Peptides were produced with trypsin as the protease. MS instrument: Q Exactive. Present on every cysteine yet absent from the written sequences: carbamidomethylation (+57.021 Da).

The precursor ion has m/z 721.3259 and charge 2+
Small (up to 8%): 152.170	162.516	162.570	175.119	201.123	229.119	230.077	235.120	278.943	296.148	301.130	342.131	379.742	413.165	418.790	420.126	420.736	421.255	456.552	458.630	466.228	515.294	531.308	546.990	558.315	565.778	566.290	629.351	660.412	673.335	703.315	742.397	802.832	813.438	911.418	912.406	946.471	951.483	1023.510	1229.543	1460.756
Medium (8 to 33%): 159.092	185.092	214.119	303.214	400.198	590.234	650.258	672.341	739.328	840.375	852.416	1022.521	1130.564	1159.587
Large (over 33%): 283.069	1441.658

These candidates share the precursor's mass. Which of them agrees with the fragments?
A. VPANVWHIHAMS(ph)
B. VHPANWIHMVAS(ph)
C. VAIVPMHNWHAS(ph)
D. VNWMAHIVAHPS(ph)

D, which is VNWMAHIVAHPS(ph). In terms of matched b and y ions, the counts are 0 for A, 0 for B, 0 for C and 13 for D.

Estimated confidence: very strong
Interpreted peaks:
  283.07 y2
  1159.59 b10
  1022.52 b9
  852.42 b7
  739.33 b6
  159.09 imm W
  214.12 b2
  400.20 b3
  590.23 y5
  1130.56 y10-H3PO4
  672.34 parent-H3PO4(2+)
  185.09 y2-H3PO4
  840.38 y7
  911.42 y8
  703.32 y6
  813.44 y8-H3PO4
  951.48 b8
  420.13 y3
  742.40 y7-H3PO4
  421.26 internal AHIV
  565.78 y10-H3PO4(2+)
  235.12 internal HP
  301.13 internal NW